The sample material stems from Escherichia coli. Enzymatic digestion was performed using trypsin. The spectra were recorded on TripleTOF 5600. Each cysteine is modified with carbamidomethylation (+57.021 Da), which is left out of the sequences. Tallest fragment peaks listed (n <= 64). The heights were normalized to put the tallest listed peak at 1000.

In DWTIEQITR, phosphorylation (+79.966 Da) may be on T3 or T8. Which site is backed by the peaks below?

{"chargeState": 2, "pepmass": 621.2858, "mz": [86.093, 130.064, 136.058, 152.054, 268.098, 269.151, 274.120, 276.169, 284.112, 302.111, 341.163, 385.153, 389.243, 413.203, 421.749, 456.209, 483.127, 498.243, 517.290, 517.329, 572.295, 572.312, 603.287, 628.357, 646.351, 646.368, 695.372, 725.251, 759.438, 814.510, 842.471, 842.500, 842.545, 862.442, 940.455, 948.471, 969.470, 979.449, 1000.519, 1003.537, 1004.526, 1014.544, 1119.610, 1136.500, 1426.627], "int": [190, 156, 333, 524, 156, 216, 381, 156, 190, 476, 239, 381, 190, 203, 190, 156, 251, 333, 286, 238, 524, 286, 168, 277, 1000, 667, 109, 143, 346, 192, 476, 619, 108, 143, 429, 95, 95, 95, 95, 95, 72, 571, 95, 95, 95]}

The site that agrees with b3 at 483.127, y5 at 646.351 and y6 at 759.438 is T3 and not T8. The modification is located at T3, i.e. DWT[Phospho]IEQITR.

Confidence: 99%
Fragment annotation:
  276.169 y2
  389.243 y3
  646.351 y5
  759.438 y6
  940.455 y7
  302.111 b2
  483.127 b3
  725.251 b5
  842.471 y7-98
  385.153 b3-98
  498.243 b4-98
  969.470 b8-98
  274.120 a2
  572.295 precursor-98^2